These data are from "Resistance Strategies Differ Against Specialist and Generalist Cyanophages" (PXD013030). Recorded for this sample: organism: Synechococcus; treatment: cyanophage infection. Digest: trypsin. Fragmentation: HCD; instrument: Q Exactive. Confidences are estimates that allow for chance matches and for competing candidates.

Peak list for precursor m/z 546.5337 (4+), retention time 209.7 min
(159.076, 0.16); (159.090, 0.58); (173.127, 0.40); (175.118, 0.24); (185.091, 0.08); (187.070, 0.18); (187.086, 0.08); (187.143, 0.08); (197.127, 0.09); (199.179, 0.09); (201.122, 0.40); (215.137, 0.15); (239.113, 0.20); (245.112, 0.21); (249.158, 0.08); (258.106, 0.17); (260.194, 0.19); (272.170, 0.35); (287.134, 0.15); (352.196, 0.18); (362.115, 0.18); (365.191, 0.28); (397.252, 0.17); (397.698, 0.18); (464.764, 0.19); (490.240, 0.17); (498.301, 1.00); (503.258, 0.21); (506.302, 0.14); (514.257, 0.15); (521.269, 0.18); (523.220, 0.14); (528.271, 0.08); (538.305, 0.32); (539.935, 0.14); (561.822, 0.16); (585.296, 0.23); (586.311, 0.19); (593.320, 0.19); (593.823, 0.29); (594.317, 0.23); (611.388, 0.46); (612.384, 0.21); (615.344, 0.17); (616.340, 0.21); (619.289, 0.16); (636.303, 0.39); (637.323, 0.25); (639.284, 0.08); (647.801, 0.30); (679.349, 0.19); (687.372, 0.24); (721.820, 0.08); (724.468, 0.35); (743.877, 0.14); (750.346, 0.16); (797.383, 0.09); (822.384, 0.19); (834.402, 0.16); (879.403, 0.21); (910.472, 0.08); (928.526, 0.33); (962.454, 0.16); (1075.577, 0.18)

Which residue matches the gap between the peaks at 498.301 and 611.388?
That is a gap of 113.087, so it matches leucine or isoleucine (L/I) (residue mass 113.084).

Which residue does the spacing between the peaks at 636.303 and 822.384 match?
Gap 186.081: tryptophan (W), residue mass 186.079.

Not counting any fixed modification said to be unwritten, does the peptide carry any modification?
Yes. Present: oxidation on M13.

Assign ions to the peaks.
260.194,y2 +LK
397.252,y3 +H
498.301,y4 +T
611.388,y5 +I
724.468,y6 +L
928.526,y8 +GM[Oxidation]
464.764,y8++
1075.577,y9 +F
538.305,y9++
365.191,b3 +LNH
636.303,b6 +VGD
822.384,b7 +W
879.403,b8 +G
962.454,b17++
506.302,y9-CH4SO++
593.320,y10-H2O++
647.801,b12-H2O++
834.402,b15-H2O++
159.076,int(GT)
187.143,int(IT-CO)
197.127,int(IT-H2O)
215.137,int(IT)
239.113,int(TH)
287.134,int(GTQ)
352.196,int(ITH)
159.090,imm(W)

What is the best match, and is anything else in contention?
LNHVGDWGTQFGM[Oxidation]LITHLK
How sure: high